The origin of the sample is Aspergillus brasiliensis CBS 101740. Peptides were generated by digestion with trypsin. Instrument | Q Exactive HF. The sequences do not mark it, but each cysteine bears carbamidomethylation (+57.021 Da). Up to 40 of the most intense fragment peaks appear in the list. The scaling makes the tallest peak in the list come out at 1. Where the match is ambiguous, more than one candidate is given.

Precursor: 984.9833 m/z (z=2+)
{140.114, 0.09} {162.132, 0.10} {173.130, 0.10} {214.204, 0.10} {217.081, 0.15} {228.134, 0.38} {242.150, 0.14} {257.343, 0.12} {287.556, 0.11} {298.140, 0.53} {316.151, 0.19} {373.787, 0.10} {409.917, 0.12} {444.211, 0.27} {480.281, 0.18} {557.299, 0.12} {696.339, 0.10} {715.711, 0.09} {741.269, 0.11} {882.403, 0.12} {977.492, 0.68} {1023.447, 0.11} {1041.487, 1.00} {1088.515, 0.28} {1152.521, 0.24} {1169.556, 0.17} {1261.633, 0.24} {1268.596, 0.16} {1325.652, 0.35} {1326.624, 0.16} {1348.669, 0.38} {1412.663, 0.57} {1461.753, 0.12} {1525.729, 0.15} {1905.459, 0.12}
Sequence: DTVQLSGVQPM[Oxidation]TTDYGIK (99%)
Modified residues: oxidation on M11; Chemical formula: C84H137N21O31S; Theoretical neutral mass: 1967.9510 Da; Cleavages seen: 9 of 17; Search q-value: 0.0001; From protein: Catalase (ASPBRDRAFT_35995, A0A1L9UYS1); Location: 18-35; Organism: Aspergillus brasiliensis; Neutral mass: 1967.952 Da; Order taken from the database: D1-T2, P10-D14, Y15-K18
Peak labels:
ion	m/z
b2	217.081
VQ internal	228.134
QL internal	242.150
b3-H2O	298.140
b3	316.151
b4	444.211
y4	480.281
b5	557.299
y9-CH4SO	977.492
y9	1041.487
y10-NH3	1152.521
y10	1169.556
y12-CH4SO	1261.633
y11	1268.596
y12	1325.652
y13-CH4SO	1348.669
y13	1412.663
y14-CH4SO	1461.753
y14	1525.729